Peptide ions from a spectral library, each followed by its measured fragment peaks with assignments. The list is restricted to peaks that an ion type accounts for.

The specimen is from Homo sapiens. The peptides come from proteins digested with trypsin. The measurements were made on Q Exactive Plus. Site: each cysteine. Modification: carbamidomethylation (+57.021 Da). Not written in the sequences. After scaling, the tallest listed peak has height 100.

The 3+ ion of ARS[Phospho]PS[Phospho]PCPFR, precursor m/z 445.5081
(120.081;4) "F immonium"
(175.119;30) "y1"
(210.123;8) "y3 2+"
(297.167;8) "b3-H3PO4"
(305.161;6) "y2-NH3"
(322.187;8) "y2"
(329.639;8) "b6-H3PO4 2+"
(395.142;7) "b3"
(402.215;7) "y3-NH3"
(419.239;100) "y3"
(561.216;28) "b5-H3PO4"
(579.270;23) "y4"
(676.325;9) "y5"
How sure: firm, 99%

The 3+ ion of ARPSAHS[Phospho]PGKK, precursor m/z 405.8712
(129.102;100) "y1-H2O"
(130.084;34) "y1-NH3"
(141.065;12) "int(SA-H2O)"
(147.112;30) "y1"
(159.076;10) "int(SA)"
(211.118;32) "b2-NH3"
(228.144;10) "b2"
(275.208;8) "y2"
(283.173;10) "int(PGK)"
(310.666;26) "b6 2+"
(345.178;30) "b7-H3PO4 2+"
(373.212;63) "parent-H3PO4 3+"
(422.215;21) "b9-H3PO4 2+"
(429.281;13) "y4"
(455.271;32) "a5"
(483.267;67) "b5"
(486.259;85) "b10-H3PO4 2+"
How sure: firm, 99%

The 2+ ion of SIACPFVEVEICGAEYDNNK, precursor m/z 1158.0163
(120.081;11) "F immonium"
(129.101;41) "y1-H2O"
(133.043;49) "C(cam) immonium"
(147.112;13) "y1"
(173.127;74) "a2"
(201.123;100) "b2"
(217.133;46) "int(PF-CO)"
(232.075;21) "int(AC)"
(245.127;74) "int(PF)"
(254.150;13) "b3-H2O"
(272.161;43) "b3"
(344.195;57) "int(PFV)"
(375.197;20) "y3"
(405.158;45) "int(CPF)"
(432.194;15) "b4"
(473.238;44) "int(PFVE)"
(490.227;13) "y4"
(504.228;20) "int(CPFV)"
(653.292;70) "y5"
(658.302;14) "b6-H2O"
(782.337;22) "y6"
(853.374;17) "y7"
(910.392;60) "y8"
(1070.425;73) "y9"
(1183.508;61) "y10"
(1312.547;66) "y11"
(1540.666;83) "y13"
How sure: firm, 99%

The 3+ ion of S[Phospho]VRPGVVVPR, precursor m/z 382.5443
(136.589;3) "y2 2+"
(158.092;5) "y1-NH3"
(169.097;2) "b2-H3PO4"
(171.149;20) "int(VV-CO)"
(175.119;45) "y1"
(186.123;2) "y3 2+"
(199.143;8) "int(VV)"
(255.144;23) "y2-NH3"
(272.171;100) "y2"
(325.198;19) "b3-H3PO4"
(354.213;3) "y3-NH3"
(371.239;57) "y3"
(440.279;20) "y8 2+"
(470.307;66) "y4"
(479.271;74) "b5-H3PO4"
(577.248;10) "b5"
(578.339;82) "b6-H3PO4"
(676.318;10) "b6"
(677.408;29) "b7-H3PO4"
How sure: firm, 99%

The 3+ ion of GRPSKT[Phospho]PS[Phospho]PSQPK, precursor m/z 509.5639
(129.102;24) "y1-H2O"
(147.113;7) "y1"
(157.096;1) "int(PS-CO)"
(167.082;9) "int(PS-H2O)"
(185.092;2) "int(PS)"
(197.103;23) "b2-NH3"
(214.129;18) "b2"
(226.154;15) "y2-H2O"
(244.166;43) "y2"
(263.657;2) "b5 2+"
(265.058;7) "int(PS[Phospho])"
(278.657;4) "y5 2+"
(305.177;23) "b6-H3PO4 2+"
(353.703;5) "b7-H3PO4 2+"
(361.695;6) "y7-H3PO4 2+"
(398.214;6) "b4"
(410.684;40) "y7 2+"
(437.201;19) "b8-H3PO4 2+"
(452.201;8) "y8-H3PO4 2+"
(459.257;8) "y4"
(476.904;27) "parent-H3PO4 3+"
(526.310;100) "b5"
(556.309;60) "y5"
(569.225;3) "b10-H2O 2+"
(609.347;53) "b6-H3PO4"
(625.333;10) "y6-H3PO4"
(722.383;17) "y7-H3PO4"
How sure: firm, 99%

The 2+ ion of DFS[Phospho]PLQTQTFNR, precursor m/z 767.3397
(120.081;9) "F immonium"
(175.118;11) "y1"
(183.149;11) "int(PL-CO)"
(211.143;4) "int(PL)"
(230.113;2) "int(QT)"
(235.107;11) "a2"
(263.102;6) "b2"
(272.135;2) "y2-NH3"
(289.161;7) "y2"
(332.124;13) "b3-H3PO4"
(339.202;5) "int(PLQ)"
(430.101;5) "b3"
(436.229;11) "y3"
(537.278;20) "y4"
(552.793;7) "y9 2+"
(587.302;11) "y10-H3PO4 2+"
(665.335;22) "y5"
(894.442;100) "y7"
(1007.526;18) "y8"
(1104.580;31) "y9"
How sure: firm, 99%